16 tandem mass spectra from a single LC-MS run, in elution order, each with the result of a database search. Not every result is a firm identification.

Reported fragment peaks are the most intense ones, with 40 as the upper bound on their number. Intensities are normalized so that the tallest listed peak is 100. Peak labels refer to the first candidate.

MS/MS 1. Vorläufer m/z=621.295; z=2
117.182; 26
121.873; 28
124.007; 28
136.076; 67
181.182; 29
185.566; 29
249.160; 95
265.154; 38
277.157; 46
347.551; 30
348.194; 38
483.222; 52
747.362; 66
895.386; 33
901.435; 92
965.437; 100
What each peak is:
- immonium Y, 136.076
- a2+, 249.160
- b2+, 277.157
- b3+, 348.194
- y8++, 483.222
- y6+, 747.362
- y8-CH4SO+, 901.435
- y8+, 965.437
Putative peptide: YLAM(ox)DEAERK, 90%
Theoretical neutral mass: 1240.5758 Da | Bond coverage: 3 of 9 | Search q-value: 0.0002 | Observed mass: 1240.575 Da

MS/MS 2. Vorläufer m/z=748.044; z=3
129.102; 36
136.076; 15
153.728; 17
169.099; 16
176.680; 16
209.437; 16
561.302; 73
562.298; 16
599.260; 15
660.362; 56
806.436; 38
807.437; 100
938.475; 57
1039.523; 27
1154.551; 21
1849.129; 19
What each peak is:
- a2+, 129.102
- immonium Y, 136.076
- internal PA, 169.099
- y5+, 561.302
- y6+, 660.362
- b7+, 806.436
- y7+, 807.437
- y8+, 938.475
- y9+, 1039.523
- y10+, 1154.551
Putative peptide: GVKKETYPANDTMFVGETVR, 90%
Theoretical neutral mass: 2241.1100 Da | Bond coverage: 7 of 19 | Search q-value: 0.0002 | Observed mass: 2241.110 Da

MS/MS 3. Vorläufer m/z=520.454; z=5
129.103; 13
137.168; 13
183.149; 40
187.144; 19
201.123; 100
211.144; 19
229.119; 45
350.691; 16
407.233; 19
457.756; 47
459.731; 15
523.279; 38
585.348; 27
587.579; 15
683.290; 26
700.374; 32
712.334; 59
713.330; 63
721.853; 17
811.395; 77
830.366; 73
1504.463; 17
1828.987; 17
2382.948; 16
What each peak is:
- y1-H2O+, 129.103
- y6++, 350.691
- y7++, 407.233
- y8++, 457.756
- b8++, 459.731
- y9++, 523.279
- y5+, 585.348
- y6+, 700.374
- b13++, 713.330
Putative peptide: KGYMTTVHAYTGDQMTLDGPQRK, 90%
Theoretical neutral mass: 2597.2366 Da | Bond coverage: 7 of 22 | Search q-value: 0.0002 | Observed mass: 2597.234 Da

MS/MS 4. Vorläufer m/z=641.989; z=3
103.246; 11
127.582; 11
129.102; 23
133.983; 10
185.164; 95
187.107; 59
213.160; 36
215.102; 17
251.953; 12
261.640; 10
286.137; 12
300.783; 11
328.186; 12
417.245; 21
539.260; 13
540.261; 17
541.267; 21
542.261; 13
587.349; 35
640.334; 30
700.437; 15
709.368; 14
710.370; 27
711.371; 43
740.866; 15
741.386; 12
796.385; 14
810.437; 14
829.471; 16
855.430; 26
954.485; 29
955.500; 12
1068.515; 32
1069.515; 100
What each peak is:
- y1-H2O+, 129.102
- a2+, 187.107
- b2+, 215.102
- y4+, 417.245
- y6+, 587.349
- y7+, 700.437
- y13++, 740.866
- y14-NH3++, 796.385
- y8+, 829.471
- y15++, 855.430
Putative peptide: DVTQNMDKYELGIAAQK, 90%
Theoretical neutral mass: 1922.9408 Da | Bond coverage: 6 of 16 | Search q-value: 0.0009 | Observed mass: 1922.945 Da

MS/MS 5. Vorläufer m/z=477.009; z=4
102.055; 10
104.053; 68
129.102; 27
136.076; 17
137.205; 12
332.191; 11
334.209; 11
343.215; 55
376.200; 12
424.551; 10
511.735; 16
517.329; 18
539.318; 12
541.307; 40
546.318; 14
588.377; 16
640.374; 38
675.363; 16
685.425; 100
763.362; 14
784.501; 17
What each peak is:
- immonium E, 102.055
- immonium M, 104.053
- y1-H2O+, 129.102
- immonium Y, 136.076
- y6-H2O++, 334.209
- y6++, 343.215
- b8++, 511.735
- y4+, 517.329
- internal PALKE, 539.318
- y5+, 588.377
- y6+, 685.425
- y7+, 784.501
Putative peptide: MQDKYLNEVVPALKEK, 90%
Theoretical neutral mass: 1904.0077 Da | Bond coverage: 5 of 15 | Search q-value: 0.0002 | Observed mass: 1904.007 Da
Likely co-fragmented peptide: RLAEAVIETIGQK/3 at m/z 476.61, with y3+ 332.191, b5+ 541.307, b6+ 640.374, y6+ 675.363

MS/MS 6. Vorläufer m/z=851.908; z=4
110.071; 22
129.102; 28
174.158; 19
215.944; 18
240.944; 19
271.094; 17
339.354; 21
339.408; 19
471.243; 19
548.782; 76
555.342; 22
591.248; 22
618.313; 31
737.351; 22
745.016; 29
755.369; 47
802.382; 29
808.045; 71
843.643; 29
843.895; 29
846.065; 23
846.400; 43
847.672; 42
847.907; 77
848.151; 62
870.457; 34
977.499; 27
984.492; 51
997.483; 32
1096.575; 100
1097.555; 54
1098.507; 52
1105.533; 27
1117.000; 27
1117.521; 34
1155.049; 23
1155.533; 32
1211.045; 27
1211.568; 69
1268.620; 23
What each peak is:
- immonium H, 110.071
- internal LIED, 471.243
- y9++, 548.782
- b5+, 555.342
- y5+, 618.313
- y6+, 755.369
- b23+++, 846.400
- b8+, 870.457
- b9+, 984.492
- y9+, 1096.575
- b20++, 1098.507
- b21++, 1155.049
- y21++, 1211.045
Putative peptide: KALIEDAENPDSENDFGHNVIPMLHEEGKR, 90%
Theoretical neutral mass: 3403.6103 Da | Bond coverage: 8 of 29 | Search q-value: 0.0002 | Observed mass: 3403.603 Da

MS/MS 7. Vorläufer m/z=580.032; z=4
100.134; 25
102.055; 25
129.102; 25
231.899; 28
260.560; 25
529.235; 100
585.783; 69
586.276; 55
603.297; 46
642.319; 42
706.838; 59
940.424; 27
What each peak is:
- immonium E, 102.055
- y9++, 529.235
- y10++, 585.783
- y5-NH3+, 586.276
- y5+, 603.297
- y11++, 642.319
- y12++, 706.838
Putative peptide: QFKSEDAVEIIAMDHSFHGR, 90%
Theoretical neutral mass: 2316.0957 Da | Bond coverage: 5 of 19 | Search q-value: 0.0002 | Observed mass: 2316.099 Da

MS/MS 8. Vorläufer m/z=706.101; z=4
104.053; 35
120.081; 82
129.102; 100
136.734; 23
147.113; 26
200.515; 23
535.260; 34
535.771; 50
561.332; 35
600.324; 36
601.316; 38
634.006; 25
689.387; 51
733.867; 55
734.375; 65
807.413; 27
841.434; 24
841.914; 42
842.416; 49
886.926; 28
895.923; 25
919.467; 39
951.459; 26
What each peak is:
- immonium M, 104.053
- immonium F, 120.081
- y1-H2O+, 129.102
- y1+, 147.113
- y5+, 561.332
- y6+, 689.387
- b13++, 733.867
- b13++ isotope, 734.375
- b14++, 807.413
- b8+, 841.434
- b15-H2O++, 841.914
- b15-NH3++, 842.416
- y8+, 919.467
Putative peptide: SVKPQVSDLHFNNFSMATEQDSVLK, 90%
Theoretical neutral mass: 2820.3752 Da | Bond coverage: 7 of 24 | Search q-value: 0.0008 | Observed mass: 2820.375 Da

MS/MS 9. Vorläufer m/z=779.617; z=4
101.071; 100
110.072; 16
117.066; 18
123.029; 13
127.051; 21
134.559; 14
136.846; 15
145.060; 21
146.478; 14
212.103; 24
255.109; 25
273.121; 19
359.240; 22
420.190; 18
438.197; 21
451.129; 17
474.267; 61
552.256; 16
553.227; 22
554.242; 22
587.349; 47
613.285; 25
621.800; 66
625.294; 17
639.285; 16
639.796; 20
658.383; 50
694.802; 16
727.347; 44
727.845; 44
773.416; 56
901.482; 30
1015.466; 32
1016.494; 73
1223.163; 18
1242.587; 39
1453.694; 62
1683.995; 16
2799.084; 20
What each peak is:
- immonium Q, 101.071
- immonium H, 110.072
- a2+, 117.066
- b2-H2O+, 127.051
- b2+, 145.060
- internal PN, 212.103
- b3-H2O+, 255.109
- b3+, 273.121
- y3+, 359.240
- b4+, 420.190
- internal PNPE, 438.197
- y4+, 474.267
- internal PNPED, 553.227
- y5+, 587.349
- y11-NH3++, 613.285
- y11++, 621.800
- b17+++, 625.294
- y6+, 658.383
- y13++, 727.347
- y13++ isotope, 727.845
- y7+, 773.416
- y8+, 901.482
- y9+, 1016.494
- y11+, 1242.587
- y13+, 1453.694
Putative peptide: GSQFLDPDGHFPNHIPNPEDQDAIDAIR, 90%
Theoretical neutral mass: 3114.4431 Da | Bond coverage: 12 of 27 | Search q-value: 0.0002 | Observed mass: 3114.439 Da

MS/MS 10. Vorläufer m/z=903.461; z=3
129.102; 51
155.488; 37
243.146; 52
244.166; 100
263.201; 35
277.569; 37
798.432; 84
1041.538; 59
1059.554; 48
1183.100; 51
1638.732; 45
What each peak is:
- y1-H2O+, 129.102
- b2+, 243.146
- y2+, 244.166
- y7+, 798.432
- y22++, 1183.100
Putative peptide: NKTFTTAAGAALDYLEKDPETNIPK, 60%
Observed mass: 2707.361 Da

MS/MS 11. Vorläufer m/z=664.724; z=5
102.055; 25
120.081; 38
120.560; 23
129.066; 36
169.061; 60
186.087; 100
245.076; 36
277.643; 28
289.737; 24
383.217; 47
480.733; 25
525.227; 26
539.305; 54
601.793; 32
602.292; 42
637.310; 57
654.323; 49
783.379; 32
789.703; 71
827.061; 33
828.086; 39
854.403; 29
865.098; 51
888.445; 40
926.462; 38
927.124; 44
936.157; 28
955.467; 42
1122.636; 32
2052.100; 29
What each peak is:
- immonium E, 102.055
- immonium F, 120.081
- b2-NH3+, 169.061
- b2+, 186.087
- internal ED, 245.076
- y3+, 383.217
- b5-H2O+, 525.227
- y5+, 539.305
- y6-NH3+, 637.310
- y6+, 654.323
- y7+, 783.379
- y22+++, 827.061
- y8+, 854.403
- y24+++, 888.445
- y25+++, 926.462
- y9+, 955.467
Putative peptide: GQEDINALIAESMKKDPVYDFTAEDGVAHR, 90%
Theoretical neutral mass: 3318.5827 Da | Bond coverage: 10 of 29 | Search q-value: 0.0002 | Observed mass: 3318.584 Da

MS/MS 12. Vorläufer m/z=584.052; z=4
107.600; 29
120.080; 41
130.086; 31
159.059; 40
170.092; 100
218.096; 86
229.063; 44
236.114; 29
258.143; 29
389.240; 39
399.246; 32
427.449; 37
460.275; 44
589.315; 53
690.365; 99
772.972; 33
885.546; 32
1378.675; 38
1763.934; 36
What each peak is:
- immonium F, 120.080
- y1-NH3+, 130.086
- a2+, 218.096
- b2-NH3+, 229.063
- y2-H2O+, 258.143
- y3+, 389.240
- y4+, 460.275
- y5+, 589.315
- b6+, 690.365
- y12+, 1378.675
Putative peptide: NMFALLHKPGYEELTEALEK, 90%
Theoretical neutral mass: 2332.1773 Da | Bond coverage: 5 of 19 | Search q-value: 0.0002 | Observed mass: 2332.179 Da

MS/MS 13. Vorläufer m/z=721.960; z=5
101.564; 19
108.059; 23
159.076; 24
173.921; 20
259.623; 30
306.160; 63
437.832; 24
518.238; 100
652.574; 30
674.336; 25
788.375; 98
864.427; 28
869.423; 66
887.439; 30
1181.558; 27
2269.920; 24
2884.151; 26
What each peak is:
- b2+, 159.076
- y4++, 259.623
- y2+, 306.160
- y4+, 518.238
- y6+, 674.336
- y7+, 788.375
- b23+++, 869.423
- y8+, 887.439
Putative peptide: TGSLVVAHTEHEMMKLHELYQNGLVNGVPDMR, 60%
Observed mass: 3604.764 Da

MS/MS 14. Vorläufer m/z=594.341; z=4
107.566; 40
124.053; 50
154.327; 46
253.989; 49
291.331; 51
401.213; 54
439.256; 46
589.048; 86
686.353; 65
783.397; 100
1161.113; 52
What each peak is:
- y3+, 401.213
- internal PLLD, 439.256
- y6+, 686.353
- y7+, 783.397
Putative peptide: ALKPM(ox)KEILPLLDLPLGDPER, 60%
Observed mass: 2373.335 Da

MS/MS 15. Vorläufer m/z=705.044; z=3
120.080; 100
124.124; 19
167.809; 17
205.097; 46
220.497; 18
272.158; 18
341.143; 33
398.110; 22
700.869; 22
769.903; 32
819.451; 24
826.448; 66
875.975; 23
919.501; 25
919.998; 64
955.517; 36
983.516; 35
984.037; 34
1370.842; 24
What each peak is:
- immonium F, 120.080
- b2+, 205.097
- y14++, 769.903
- y8+, 819.451
- y15++, 826.448
- y16++, 875.975
- y17++, 919.501
- y19++, 983.516
Putative peptide: FGASVISDFIKESGIADKTK, 90%
Theoretical neutral mass: 2112.1103 Da | Bond coverage: 7 of 19 | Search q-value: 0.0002 | Observed mass: 2112.110 Da

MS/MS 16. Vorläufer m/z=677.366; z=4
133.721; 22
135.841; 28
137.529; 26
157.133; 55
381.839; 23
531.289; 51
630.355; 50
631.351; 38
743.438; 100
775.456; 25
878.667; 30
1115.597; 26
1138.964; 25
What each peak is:
- a2+, 157.133
- y4+, 531.289
- y5+, 630.355
- y6+, 743.438
- y10+, 1115.597
Putative peptide: AIEEPVRQIAENAGLEGSVIVNELR, 60%
Observed mass: 2705.435 Da

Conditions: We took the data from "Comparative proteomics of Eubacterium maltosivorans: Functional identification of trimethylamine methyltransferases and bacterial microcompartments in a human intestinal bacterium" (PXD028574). The sample is from Eubacterium maltosivorans. Eubacterium maltosivorans, a human gut bacterium, was grown on different quaternary amines (carnitine, choline, betaine) and a further condition to identify proteins such as trimethylamine methyltransferases and bacterial microcompartment proteins involved in their degradation. Each condition was done in two biological replicates and analysed by shotgun proteomics. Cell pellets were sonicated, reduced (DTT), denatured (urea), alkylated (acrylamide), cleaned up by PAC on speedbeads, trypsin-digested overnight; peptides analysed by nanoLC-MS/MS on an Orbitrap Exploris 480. Recorded for this sample: material: cells; medium: basal medium with 2.5 g/L peptone and 2.5 g/L yeast extract; time: late exponential phase. Digested with trypsin. How were the spectra acquired? On Orbitrap Exploris 480, using HCD.